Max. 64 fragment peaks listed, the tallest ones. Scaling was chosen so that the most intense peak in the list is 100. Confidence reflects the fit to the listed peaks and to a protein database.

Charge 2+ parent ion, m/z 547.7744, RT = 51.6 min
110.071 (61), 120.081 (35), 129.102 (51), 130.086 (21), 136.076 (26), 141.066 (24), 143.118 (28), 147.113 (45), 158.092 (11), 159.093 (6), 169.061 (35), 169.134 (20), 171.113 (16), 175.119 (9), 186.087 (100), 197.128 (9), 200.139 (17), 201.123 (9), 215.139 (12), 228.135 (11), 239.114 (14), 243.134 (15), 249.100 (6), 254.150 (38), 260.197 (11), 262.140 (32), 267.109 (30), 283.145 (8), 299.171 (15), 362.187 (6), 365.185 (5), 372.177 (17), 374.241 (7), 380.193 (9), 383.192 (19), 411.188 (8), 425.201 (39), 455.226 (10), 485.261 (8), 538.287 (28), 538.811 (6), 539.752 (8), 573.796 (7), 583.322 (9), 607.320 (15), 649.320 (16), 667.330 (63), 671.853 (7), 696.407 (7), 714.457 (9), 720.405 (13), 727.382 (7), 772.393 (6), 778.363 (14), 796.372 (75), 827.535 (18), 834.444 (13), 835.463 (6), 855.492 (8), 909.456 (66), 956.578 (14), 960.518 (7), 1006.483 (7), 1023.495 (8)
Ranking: {"ANLEELYDK": "99%"}
Modifications: none
Formula: C48H75N11O18
Matched intensity: 57%
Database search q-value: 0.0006
Protein: DUF155 domain-containing protein (Rmnd1, Q1W176)
Residues: 381-389
Observed mass: 1093.534 Da
Order taken from the database: none
Annotation: 129.102 is y(1)-H2O, 130.086 is y(1)-NH3, 136.076 is Imm-Y, 147.113 is y(1), 158.092 is a(2), 169.061 is b(2)-NH3, 186.087 is b(2), 200.139 is internal NL-CO, 215.139 is internal LE-CO, 228.135 is internal NL, 243.134 is internal LE, 262.140 is y(2), 299.171 is b(3), 372.177 is internal LEE, 411.188 is b(4)-NH3, 425.201 is y(3), 485.261 is internal LEEL, 538.287 is y(4), 649.320 is y(5)-H2O, 667.330 is y(5), 778.363 is y(6)-H2O, 796.372 is y(6), 909.456 is y(7), 1023.495 is y(8)

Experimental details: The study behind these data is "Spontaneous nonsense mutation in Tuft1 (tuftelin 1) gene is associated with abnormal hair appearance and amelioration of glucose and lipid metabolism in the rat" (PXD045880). Taxonomy: Rattus norvegicus. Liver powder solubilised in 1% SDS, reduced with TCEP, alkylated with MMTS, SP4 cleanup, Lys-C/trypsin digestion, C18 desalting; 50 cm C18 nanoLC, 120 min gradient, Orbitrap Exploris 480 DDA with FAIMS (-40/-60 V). Conditions of this sample: strain: BXH6 recombinant inbred; material: liver; genotype: wild type. Proteins were proteolysed with trypsin. Which instrument and fragmentation? Orbitrap Exploris 480 and HCD.